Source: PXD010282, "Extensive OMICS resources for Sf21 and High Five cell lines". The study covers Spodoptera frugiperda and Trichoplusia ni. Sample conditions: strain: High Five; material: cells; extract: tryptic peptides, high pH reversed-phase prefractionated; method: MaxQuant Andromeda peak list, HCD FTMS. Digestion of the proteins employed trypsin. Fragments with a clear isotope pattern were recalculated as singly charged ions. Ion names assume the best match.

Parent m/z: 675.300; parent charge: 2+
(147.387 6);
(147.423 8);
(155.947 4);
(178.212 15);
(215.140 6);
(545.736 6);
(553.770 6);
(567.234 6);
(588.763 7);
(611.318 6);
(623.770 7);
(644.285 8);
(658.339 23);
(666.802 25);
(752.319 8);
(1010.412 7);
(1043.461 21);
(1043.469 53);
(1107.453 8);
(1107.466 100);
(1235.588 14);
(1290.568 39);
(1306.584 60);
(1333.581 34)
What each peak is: 215.140 is a2; 567.234 is y4; 752.319 is y6; 1010.412 is y9; 1043.469 is y10-CH4SO; 1107.466 is y10
Possible identities: {"LEPGNSNAMNM[+15.9949]R": "possible", "LEPGNSNAM[+15.9949]NMR": "possible"}
Localization is not certain.
From protein: Glucosamine 6-phosphate N-acetyltransferase (LOC113498931, A0A7E5W302) | Precursor neutral mass: 1348.585 Da